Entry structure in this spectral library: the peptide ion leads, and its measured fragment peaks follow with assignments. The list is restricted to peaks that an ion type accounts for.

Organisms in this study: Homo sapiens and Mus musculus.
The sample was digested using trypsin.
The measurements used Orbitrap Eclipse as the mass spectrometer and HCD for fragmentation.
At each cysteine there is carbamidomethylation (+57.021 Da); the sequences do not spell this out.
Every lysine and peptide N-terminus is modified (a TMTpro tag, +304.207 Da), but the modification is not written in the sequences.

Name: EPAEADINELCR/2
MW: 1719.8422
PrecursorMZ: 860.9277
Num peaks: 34
141.102 52 internal PA-28
158.092 38 y1-17
169.097 75 internal PA
175.119 258 y1
201.087 52 internal AE
228.134 39 internal IN
244.092 78 internal NE
298.140 148 internal PAE
305.214 180 cleaved tag
318.123 199 y2-17
335.149 58 y2
357.177 96 internal INE
369.177 102 internal PAEA
406.262 248 a1
431.207 73 y3-17
434.257 531 b1
448.234 205 y3
484.204 338 internal PAEAD
577.276 53 y4
597.287 60 internal PAEADI
602.347 97 b3
674.292 99 y5-17
691.318 105 y5
731.389 121 b4
804.403 999 y6
902.401 61 y7-17
917.452 294 b6
919.429 88 y7
990.466 286 y8
1119.508 54 y9
1144.578 38 b8
1190.544 77 y10
1270.573 68 y11-17
1287.598 922 y11
Probability correct: 99%